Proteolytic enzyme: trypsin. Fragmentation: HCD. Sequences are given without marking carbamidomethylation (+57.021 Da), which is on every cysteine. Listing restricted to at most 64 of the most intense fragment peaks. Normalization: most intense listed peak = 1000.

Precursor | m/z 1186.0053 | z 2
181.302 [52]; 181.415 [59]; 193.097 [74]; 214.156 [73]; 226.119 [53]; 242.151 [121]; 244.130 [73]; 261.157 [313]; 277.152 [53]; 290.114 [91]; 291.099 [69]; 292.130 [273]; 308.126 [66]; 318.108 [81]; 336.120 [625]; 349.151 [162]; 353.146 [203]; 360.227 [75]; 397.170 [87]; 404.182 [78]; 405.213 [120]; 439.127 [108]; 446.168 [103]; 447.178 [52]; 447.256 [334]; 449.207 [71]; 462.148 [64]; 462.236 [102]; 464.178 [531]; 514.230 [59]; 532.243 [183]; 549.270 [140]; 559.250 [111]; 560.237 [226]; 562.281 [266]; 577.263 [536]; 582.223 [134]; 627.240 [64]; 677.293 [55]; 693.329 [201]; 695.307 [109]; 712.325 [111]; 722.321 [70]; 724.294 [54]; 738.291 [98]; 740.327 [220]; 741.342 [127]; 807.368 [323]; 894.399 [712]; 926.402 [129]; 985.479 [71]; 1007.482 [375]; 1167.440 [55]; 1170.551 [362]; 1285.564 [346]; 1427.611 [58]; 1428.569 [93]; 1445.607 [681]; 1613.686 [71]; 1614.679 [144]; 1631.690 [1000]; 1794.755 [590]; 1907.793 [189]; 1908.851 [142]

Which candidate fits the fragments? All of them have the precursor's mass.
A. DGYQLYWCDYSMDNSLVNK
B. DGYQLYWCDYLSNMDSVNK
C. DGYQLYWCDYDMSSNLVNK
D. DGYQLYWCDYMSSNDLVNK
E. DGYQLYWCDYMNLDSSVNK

B
Per candidate, the matched b and y ions number 14 for A, 18 for B, 14 for C, 14 for D and 15 for E.

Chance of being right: 99%
What each peak is:
* 261.157 = y2
* 360.227 = y3
* 447.256 = y4
* 562.281 = y5
* 693.329 = y6
* 807.368 = y7
* 894.399 = y8
* 1007.482 = y9
* 1170.551 = y10
* 1285.564 = y11
* 1445.607 = y12
* 1631.690 = y13
* 1794.755 = y14
* 336.120 = b3
* 464.178 = b4
* 577.263 = b5
* 740.327 = b6
* 926.402 = b7
* 244.130 = y2-NH3
* 1427.611 = y12-H2O
* 1428.569 = y12-NH3
* 1613.686 = y13-H2O
* 1614.679 = y13-NH3
* 318.108 = b3-H2O
* 446.168 = b4-H2O
* 559.250 = b5-H2O
* 560.237 = b5-NH3
* 722.321 = b6-H2O
* 308.126 = a3
* 549.270 = a5
* 214.156 = internal QL-CO
* 242.151 = internal QL
* 292.130 = internal YQ
* 349.151 = internal GYQ
* 405.213 = internal YQL
* 439.127 = internal CDY
* 462.148 = internal WCD
* 462.236 = internal GYQL